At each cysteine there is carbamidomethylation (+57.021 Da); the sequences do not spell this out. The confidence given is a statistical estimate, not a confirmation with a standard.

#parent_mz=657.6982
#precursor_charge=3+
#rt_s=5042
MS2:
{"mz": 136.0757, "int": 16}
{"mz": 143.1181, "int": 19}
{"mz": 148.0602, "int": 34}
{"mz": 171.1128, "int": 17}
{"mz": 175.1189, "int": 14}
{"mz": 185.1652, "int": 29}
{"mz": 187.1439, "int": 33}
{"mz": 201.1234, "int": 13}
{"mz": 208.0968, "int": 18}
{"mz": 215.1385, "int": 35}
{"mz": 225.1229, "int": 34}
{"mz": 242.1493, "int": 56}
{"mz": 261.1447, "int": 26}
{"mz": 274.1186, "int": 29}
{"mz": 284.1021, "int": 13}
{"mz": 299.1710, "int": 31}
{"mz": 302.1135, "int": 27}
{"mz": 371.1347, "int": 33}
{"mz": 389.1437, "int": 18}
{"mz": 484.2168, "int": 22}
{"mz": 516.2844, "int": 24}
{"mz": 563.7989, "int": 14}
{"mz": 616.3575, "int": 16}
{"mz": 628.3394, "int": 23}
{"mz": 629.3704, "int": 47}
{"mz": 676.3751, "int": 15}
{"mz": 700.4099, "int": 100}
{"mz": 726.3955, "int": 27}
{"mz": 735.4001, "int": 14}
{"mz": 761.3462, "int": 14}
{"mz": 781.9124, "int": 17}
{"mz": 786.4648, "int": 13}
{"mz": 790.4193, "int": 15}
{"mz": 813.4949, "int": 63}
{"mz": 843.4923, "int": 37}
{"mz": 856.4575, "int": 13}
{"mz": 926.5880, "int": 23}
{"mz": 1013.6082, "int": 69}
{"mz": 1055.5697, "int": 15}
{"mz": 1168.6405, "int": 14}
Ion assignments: 148.06 = y1 +E, 261.14 = y2 +L, 1055.57 = y9, 242.15 = b2 +LQ, 299.17 = b3 +G, 856.46 = y15-H2O++, 225.12 = b2-NH3, 136.08 = imm Y
Proposed sequence: LQGLLDYIDKVHTITLE
Confidence: 90%
Mods: none
Precursor mass error: +0.2 ppm
Bond coverage: 5 of 16
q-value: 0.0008
Protein: BAG family molecular chaperone regulator 2 (A0A7M7LJ54)
Neutral mass: 1970.073 Da

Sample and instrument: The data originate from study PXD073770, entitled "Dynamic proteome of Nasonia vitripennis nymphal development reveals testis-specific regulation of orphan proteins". Origin (species): Nasonia vitripennis. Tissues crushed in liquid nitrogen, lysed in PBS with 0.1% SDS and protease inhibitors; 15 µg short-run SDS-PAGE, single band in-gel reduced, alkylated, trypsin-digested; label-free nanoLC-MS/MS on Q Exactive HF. Proteins were subjected to digestion with trypsin. Instrument used: Q Exactive HF.